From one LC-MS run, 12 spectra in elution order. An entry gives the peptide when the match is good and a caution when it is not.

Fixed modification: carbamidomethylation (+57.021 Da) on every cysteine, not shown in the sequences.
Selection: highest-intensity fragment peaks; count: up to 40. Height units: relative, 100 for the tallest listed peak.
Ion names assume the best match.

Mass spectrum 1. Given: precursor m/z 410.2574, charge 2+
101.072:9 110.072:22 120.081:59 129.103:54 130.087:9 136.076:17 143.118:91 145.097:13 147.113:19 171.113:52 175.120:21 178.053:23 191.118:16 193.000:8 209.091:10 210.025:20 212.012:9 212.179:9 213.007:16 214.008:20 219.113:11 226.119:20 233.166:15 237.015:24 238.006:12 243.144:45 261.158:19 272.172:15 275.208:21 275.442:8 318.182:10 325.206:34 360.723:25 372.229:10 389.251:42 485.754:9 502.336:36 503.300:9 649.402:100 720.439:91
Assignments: {"147.113": "y1 +K", "275.208": "y2 +K", "389.251": "y3 +N", "502.336": "y4 +L", "649.402": "y5 +F", "325.206": "y5(2+)", "720.439": "y6 +A", "360.723": "y6(2+)", "171.113": "b2 +VA", "318.182": "b3 +F", "129.103": "y1-H2O", "130.087": "y1-NH3", "372.229": "y3-NH3", "143.118": "a2", "191.118": "AF-CO internal", "219.113": "AF internal", "233.166": "FL-CO internal", "243.144": "NK internal", "261.158": "FL internal", "503.300": "FLNK internal", "120.081": "imm(F)"}
Top hit: VAFLNKK - very high
Mass error: -1.4 ppm
Intensity explained: 73%

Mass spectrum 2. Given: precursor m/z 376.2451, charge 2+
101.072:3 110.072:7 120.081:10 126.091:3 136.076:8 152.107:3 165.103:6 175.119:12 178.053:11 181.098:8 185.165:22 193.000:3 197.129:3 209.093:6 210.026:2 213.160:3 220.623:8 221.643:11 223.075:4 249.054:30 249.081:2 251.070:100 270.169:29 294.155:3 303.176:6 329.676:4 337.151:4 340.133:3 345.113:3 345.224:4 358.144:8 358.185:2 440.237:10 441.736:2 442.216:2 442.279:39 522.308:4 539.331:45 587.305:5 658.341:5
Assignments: {"175.119": "y1 +R", "345.224": "y3 +AV", "442.279": "y4 +P", "221.643": "y4(2+)", "539.331": "y5 +P", "270.169": "y5(2+)", "213.160": "b2 +VI", "522.308": "y5-NH3", "185.165": "a2"}
Top hit: VIPPAVR - low

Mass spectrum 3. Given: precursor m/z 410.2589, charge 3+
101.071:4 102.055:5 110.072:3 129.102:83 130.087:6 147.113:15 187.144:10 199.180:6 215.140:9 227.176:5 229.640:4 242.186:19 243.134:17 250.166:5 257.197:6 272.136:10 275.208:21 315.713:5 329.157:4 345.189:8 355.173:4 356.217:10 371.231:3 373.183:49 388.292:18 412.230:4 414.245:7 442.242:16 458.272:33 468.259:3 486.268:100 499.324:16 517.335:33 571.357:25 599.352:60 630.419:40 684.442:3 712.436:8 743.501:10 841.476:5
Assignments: {"147.113": "y1 +K", "187.144": "y3(2+) +LL", "630.419": "y5 +KE", "315.713": "y5(2+)", "743.501": "y6 +L", "486.268": "b4", "599.352": "b5 +L", "129.102": "y1-H2O", "130.087": "y1-NH3", "242.186": "y2-H2O", "468.259": "b4-H2O", "458.272": "a4", "571.357": "a5", "355.173": "RSE-H2O internal", "356.217": "ELL internal", "371.231": "ELK internal", "373.183": "RSE internal", "102.055": "imm(E)"}
Top hit: LRSELKELLK - moderate

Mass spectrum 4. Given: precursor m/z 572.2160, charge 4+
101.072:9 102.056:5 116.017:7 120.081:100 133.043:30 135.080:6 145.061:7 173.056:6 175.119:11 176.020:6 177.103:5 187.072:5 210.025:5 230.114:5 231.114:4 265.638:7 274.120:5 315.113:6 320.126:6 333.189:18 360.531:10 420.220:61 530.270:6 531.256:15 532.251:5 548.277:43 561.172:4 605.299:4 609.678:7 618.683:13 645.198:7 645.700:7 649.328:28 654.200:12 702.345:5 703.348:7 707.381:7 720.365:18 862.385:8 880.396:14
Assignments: nothing assigned
Top hit: no reliable match

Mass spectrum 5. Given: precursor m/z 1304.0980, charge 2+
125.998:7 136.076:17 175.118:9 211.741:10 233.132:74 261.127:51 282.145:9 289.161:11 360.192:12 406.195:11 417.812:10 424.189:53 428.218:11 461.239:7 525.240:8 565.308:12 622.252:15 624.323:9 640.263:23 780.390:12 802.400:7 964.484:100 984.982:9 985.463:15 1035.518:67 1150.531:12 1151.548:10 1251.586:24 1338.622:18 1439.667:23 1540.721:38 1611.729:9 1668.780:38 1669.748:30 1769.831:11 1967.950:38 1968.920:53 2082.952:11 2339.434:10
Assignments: {"175.118": "y1 +R", "289.161": "y2 +N", "565.308": "y4 +YL", "780.390": "y6 +TN", "964.484": "y8 +PS", "1035.518": "y9 +A", "1251.586": "y11 +TD", "1338.622": "y12 +S", "1439.667": "y13 +T", "1540.721": "y14 +T", "1668.780": "y16 +GA", "1769.831": "y17 +T", "2082.952": "y20 +DPT", "261.127": "b2 +M(+15.99)I", "424.189": "b3 +Y", "525.240": "b4 +T", "640.263": "b5 +D", "360.192": "b3-CH4SO", "461.239": "b4-CH4SO", "622.252": "b5-H2O", "233.132": "a2", "136.076": "imm(Y)"}
Top hit: M(+15.99)IYTDPTTGATTSTDAPSTNYLNR - very high
Mass error: +0.3 ppm
Intensity explained: 71%

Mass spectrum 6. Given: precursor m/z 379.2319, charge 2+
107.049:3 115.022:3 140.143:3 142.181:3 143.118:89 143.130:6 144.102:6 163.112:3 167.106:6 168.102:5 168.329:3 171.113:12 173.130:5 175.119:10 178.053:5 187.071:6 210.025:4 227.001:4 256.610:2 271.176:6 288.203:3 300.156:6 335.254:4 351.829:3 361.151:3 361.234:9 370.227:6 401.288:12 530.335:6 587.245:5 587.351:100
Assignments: {"175.119": "y1 +R", "288.203": "y2 +L", "401.288": "y3 +L", "530.335": "y4 +E", "587.351": "y5 +G", "171.113": "b2 +GL", "271.176": "y2-NH3", "143.118": "a2", "370.227": "p-H2O(2+)", "187.071": "GE internal", "300.156": "LGE internal"}
Top hit: GLGELLR - high
Mass error: -0.2 ppm
Intensity explained: 75%

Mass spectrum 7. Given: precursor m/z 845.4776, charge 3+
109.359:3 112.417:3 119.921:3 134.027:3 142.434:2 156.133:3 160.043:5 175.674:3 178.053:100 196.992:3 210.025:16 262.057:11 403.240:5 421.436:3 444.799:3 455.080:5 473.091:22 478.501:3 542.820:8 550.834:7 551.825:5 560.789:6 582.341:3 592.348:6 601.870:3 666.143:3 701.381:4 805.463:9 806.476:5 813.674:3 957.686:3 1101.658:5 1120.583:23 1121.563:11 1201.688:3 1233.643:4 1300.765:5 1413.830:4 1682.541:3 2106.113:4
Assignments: nothing assigned
Top hit: no reliable match

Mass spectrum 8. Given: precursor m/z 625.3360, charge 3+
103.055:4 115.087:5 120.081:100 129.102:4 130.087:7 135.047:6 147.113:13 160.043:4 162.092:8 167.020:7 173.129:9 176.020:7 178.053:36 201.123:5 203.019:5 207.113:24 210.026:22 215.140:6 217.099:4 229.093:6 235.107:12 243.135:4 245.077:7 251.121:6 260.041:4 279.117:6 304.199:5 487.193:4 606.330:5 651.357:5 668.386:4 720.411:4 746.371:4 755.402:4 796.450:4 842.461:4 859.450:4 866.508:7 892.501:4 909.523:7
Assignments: nothing assigned
Top hit: unknown

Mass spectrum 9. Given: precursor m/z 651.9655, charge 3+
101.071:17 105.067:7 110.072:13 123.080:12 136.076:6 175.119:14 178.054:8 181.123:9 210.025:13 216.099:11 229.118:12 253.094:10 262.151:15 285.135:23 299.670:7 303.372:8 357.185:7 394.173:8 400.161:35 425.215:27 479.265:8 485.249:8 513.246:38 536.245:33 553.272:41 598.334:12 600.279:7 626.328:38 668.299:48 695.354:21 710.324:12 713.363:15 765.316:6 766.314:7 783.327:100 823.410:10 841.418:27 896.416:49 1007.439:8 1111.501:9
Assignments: nothing assigned
Top hit: unidentified

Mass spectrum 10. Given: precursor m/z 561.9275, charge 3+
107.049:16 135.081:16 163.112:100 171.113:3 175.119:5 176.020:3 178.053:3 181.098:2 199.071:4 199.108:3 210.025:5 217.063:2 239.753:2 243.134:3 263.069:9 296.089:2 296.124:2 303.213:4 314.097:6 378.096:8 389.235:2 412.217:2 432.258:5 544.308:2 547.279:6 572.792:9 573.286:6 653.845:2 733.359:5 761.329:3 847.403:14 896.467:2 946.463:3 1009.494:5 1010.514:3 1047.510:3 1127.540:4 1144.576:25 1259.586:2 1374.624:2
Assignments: nothing assigned
Top hit: no confident match

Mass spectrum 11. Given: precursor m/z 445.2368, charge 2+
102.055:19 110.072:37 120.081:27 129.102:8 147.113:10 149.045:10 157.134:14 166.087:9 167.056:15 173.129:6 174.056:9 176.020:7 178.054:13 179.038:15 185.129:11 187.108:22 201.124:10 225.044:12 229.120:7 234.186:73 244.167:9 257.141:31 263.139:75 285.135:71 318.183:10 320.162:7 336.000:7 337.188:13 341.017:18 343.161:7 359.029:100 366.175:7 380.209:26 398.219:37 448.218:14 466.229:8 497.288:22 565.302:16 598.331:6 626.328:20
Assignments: nothing assigned
Top hit: unassigned

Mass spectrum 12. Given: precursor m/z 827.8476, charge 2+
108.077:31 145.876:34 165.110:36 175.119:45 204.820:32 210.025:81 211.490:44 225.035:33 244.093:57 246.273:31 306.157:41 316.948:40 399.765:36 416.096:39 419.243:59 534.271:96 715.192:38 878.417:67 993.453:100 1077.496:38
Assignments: {"175.119": "y1 +R", "306.157": "y2 +M", "419.243": "y3 +L", "534.271": "y4 +D", "878.417": "y7 +CAL", "993.453": "y8 +D", "244.093": "DQ internal"}
Top hit: (+42.01)-TDQQM(+15.99)DCALDLMR - very high
Mass error: +0.6 ppm
Intensity explained: 48%

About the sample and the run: Digestion of the proteins employed trypsin. Instrument = Q Exactive; fragmentation = HCD.